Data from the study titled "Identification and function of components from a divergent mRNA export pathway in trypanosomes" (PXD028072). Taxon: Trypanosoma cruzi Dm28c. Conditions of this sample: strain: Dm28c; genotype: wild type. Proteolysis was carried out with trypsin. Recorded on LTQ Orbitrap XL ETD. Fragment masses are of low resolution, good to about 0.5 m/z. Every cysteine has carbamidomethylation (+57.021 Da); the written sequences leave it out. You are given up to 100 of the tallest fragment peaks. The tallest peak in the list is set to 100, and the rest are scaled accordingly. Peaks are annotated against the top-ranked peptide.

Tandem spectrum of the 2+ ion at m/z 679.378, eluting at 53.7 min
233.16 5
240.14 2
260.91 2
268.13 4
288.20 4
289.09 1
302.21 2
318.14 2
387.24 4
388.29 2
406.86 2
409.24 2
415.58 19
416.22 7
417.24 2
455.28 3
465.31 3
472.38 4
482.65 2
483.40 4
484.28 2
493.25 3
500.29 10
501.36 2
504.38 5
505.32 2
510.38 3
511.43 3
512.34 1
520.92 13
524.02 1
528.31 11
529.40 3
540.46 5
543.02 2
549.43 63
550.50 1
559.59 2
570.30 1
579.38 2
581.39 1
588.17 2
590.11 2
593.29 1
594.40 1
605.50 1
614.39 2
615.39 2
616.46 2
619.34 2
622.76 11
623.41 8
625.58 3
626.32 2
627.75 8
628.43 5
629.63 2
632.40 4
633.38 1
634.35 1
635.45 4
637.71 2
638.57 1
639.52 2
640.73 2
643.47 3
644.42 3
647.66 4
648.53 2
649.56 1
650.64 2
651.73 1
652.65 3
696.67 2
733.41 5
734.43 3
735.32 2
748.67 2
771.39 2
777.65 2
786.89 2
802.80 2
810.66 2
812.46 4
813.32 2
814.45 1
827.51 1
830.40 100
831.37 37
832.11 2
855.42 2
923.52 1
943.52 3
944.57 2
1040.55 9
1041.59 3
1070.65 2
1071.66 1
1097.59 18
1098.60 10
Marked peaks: 288.20 y(2) | 504.38 y(4) | 632.40 y(5) | 733.41 y(6) | 830.40 y(7) | 415.58 y(7) 2+ | 943.52 y(8) | 472.38 y(8) 2+ | 1040.55 y(9) | 520.92 y(9) 2+ | 1097.59 y(10) | 549.43 y(10) 2+ | 622.76 y(11) 2+ | 318.14 b(3) | 528.31 b(5) | 812.46 y(7)-H2O | 510.38 b(5)-H2O | 233.16 a(2) | 387.24 a(4) | 500.29 a(5) | 505.32 y(4) 13C | 529.40 b(5) 13C | 633.38 y(5) 13C | 813.32 y(7)-H2O 13C | 831.37 y(7) 13C | 944.57 y(8) 13C | 1041.59 y(9) 13C | 1098.60 y(10) 13C
Putative peptide: LFGPLPTQSELR
Estimated probability: 99%
Close rivals: -
Molecular formula: C62H100N16O18
Theoretical neutral mass: 1356.7402 Da
Matched intensity: 69%
Protein: Peripherally associated (TCDM_01924, V5B816)
Organism: Trypanosoma cruzi
Neutral mass: 1356.741 Da